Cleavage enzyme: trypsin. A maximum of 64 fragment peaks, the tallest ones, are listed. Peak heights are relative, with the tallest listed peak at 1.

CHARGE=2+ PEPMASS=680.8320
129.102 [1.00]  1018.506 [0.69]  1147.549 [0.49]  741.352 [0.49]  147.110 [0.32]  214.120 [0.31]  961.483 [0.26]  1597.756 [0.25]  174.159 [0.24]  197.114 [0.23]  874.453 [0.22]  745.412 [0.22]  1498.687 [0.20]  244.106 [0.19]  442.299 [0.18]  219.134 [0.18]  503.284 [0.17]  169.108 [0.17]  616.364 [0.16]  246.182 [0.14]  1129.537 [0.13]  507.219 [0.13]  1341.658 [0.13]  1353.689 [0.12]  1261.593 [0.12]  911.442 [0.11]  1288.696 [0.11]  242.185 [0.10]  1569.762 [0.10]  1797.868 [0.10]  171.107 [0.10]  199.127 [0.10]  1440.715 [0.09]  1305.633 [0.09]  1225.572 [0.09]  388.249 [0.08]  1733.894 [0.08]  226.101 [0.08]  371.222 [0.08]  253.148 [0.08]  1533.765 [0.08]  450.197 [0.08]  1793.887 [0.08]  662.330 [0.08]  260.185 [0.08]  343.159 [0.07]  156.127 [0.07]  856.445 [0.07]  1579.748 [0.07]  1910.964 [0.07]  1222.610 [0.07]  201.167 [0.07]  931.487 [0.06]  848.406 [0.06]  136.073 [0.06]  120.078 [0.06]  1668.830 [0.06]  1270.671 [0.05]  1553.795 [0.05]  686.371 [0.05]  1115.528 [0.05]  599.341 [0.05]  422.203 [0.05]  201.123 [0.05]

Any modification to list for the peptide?
No, none.

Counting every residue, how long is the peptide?
Peptide length = 12 residues.

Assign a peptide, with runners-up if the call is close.
VNEGSEELDQLK (prob. 99%)

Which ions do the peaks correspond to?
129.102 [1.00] [y1-H2O]  1018.506 [0.69] [y9]  1147.549 [0.49] [y10]  741.352 [0.49] [unassigned]  147.110 [0.32] [y1]  214.120 [0.31] [b2]  961.483 [0.26] [y8]  1597.756 [0.25] [unassigned]  174.159 [0.24] [unassigned]  197.114 [0.23] [unassigned]  874.453 [0.22] [y7]  745.412 [0.22] [y6]  1498.687 [0.20] [unassigned]  244.106 [0.19] [unassigned]  442.299 [0.18] [unassigned]  219.134 [0.18] [unassigned]  503.284 [0.17] [y4]  169.108 [0.17] [unassigned]  616.364 [0.16] [y5]  246.182 [0.14] [unassigned]  1129.537 [0.13] [y10-H2O]  507.219 [0.13] [unassigned]  1341.658 [0.13] [unassigned]  1353.689 [0.12] [unassigned]  1261.593 [0.12] [y11]  911.442 [0.11] [unassigned]  1288.696 [0.11] [unassigned]  242.185 [0.10] [y2-H2O]  1569.762 [0.10] [unassigned]  1797.868 [0.10] [unassigned]  171.107 [0.10] [unassigned]  199.127 [0.10] [unassigned]  1440.715 [0.09] [unassigned]  1305.633 [0.09] [unassigned]  1225.572 [0.09] [unassigned]  388.249 [0.08] [y3]  1733.894 [0.08] [unassigned]  226.101 [0.08] [unassigned]  371.222 [0.08] [y3-NH3]  253.148 [0.08] [unassigned]  1533.765 [0.08] [unassigned]  450.197 [0.08] [unassigned]  1793.887 [0.08] [unassigned]  662.330 [0.08] [unassigned]  260.185 [0.08] [unassigned]  343.159 [0.07] [b3]  156.127 [0.07] [unassigned]  856.445 [0.07] [y7-H2O]  1579.748 [0.07] [unassigned]  1910.964 [0.07] [unassigned]  1222.610 [0.07] [unassigned]  201.167 [0.07] [unassigned]  931.487 [0.06] [unassigned]  848.406 [0.06] [unassigned]  136.073 [0.06] [unassigned]  120.078 [0.06] [unassigned]  1668.830 [0.06] [unassigned]  1270.671 [0.05] [unassigned]  1553.795 [0.05] [unassigned]  686.371 [0.05] [unassigned]  1115.528 [0.05] [unassigned]  599.341 [0.05] [y5-NH3]  422.203 [0.05] [unassigned]  201.123 [0.05] [unassigned]

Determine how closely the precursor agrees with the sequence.
Calculation gives m/z 680.8332, hence an error of -1.7 ppm.